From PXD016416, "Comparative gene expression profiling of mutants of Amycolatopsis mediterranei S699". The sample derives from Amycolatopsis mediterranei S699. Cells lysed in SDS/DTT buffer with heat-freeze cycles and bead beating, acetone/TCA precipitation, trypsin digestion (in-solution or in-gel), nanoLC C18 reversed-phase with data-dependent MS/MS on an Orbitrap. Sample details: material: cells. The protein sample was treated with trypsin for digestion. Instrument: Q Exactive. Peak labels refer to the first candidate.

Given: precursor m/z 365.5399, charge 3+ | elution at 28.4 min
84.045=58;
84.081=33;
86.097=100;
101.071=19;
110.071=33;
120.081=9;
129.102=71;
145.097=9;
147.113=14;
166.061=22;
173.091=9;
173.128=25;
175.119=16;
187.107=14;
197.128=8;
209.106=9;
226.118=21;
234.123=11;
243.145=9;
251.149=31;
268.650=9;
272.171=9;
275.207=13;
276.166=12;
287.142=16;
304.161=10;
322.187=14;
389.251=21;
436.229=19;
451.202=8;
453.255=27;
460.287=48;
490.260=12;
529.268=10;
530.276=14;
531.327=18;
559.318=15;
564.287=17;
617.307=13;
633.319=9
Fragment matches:
- 147.113: y1
- 275.207: y2
- 389.251: y3
- 460.287: y4
- 531.327: y5
- 251.149: b2
- 322.187: b3
- 436.229: b4
- 564.287: b5
- 129.102: y1-H2O
- 243.145: int NK
- 451.202: int HANQ
- 84.045: immonium Q-NH3
- 84.081: immonium K-NH3
- 86.097: immonium L/I
- 101.071: immonium Q
- 110.071: immonium H
Assignment: IHANQAANKK (99%)
Mods: none
Elemental formula: C46H79N17O14
Error: -1.2 ppm
Intensity explained: 63%
Organism: Amycolatopsis mediterranei
Cleavage: one end was not made by the enzyme
Order not fixed by the main ion series: I1-H2